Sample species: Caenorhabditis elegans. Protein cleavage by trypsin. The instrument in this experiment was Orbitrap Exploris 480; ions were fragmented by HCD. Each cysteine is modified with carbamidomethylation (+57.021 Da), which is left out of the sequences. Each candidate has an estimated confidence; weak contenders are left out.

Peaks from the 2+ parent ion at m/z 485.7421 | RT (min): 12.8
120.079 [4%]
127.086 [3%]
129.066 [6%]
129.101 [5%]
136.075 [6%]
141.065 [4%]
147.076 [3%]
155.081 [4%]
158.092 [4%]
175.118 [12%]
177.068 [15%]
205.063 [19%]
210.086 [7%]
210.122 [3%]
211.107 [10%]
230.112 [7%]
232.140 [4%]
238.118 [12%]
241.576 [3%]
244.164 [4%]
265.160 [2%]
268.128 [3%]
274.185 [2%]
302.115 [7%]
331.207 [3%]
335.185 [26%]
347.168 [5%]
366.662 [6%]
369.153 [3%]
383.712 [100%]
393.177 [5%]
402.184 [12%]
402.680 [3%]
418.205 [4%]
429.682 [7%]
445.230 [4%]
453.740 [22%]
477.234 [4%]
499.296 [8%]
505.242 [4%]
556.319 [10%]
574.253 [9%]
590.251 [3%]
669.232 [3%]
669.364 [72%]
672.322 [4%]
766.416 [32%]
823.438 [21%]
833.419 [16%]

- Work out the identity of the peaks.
  175.118	y1
274.185	y2
331.207	y3
499.296	y5
556.319	y6
669.364	y7
335.185	y7++
766.416	y8
383.712	y8++
823.438	y9
205.063	b2
302.115	b3
158.092	y1-NH3
141.065	b2-CH4SO
238.118	b3-CH4SO
177.068	a2
453.740	prec-CH4SO++
127.086	internal-GP-CO
129.066	internal-AG
155.081	internal-GP
211.107	internal-PP(ox)
268.128	internal-GPP(ox)

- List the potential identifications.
  M(ox)GPP(ox)GPAGVR
Certainty: highly likely

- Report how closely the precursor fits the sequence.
  theoretical_mz=485.7424; error=-0.6 ppm.